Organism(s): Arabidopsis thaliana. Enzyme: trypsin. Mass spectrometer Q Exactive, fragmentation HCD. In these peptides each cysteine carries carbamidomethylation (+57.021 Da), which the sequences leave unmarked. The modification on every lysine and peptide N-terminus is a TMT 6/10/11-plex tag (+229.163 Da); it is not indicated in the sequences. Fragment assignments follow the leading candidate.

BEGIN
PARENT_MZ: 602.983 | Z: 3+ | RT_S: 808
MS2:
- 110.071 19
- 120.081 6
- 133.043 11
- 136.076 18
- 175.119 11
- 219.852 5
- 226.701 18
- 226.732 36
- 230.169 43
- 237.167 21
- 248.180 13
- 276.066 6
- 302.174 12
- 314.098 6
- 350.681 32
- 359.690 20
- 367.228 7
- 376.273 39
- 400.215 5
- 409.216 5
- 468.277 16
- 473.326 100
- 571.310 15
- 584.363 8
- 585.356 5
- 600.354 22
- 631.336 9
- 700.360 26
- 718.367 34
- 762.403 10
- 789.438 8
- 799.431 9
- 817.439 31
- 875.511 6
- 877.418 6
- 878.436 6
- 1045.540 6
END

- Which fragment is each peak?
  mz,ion
376.273,y1
473.326,y2
237.167,y2²⁺
762.403,y4
877.418,y5
367.228,b1
468.277,b2
631.336,b3
718.367,b4
359.690,b4²⁺
817.439,b5
409.216,b5²⁺
1045.540,b7
584.363,y3-H2O
700.360,b4-H2O
350.681,b4-H2O²⁺
799.431,b5-H2O
400.215,b5-H2O²⁺
789.438,a5
276.066,DC internal
110.071,H immonium
133.043,C(cam) immonium
136.076,Y immonium
230.169,cleaved tag
585.356,y3-H2O 13C
878.436,y5 13C

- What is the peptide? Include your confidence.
  HTYSVIDCEPK (confident)

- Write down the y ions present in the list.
  y1, y2, y4 and y5.

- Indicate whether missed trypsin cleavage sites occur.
  No site was missed.

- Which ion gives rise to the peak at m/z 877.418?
  It is y5 at m/z 877.418: the last 5 residues (DCEPK), charge 1+.

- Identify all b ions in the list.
  b1, b2, b3, b4, b5 and b7.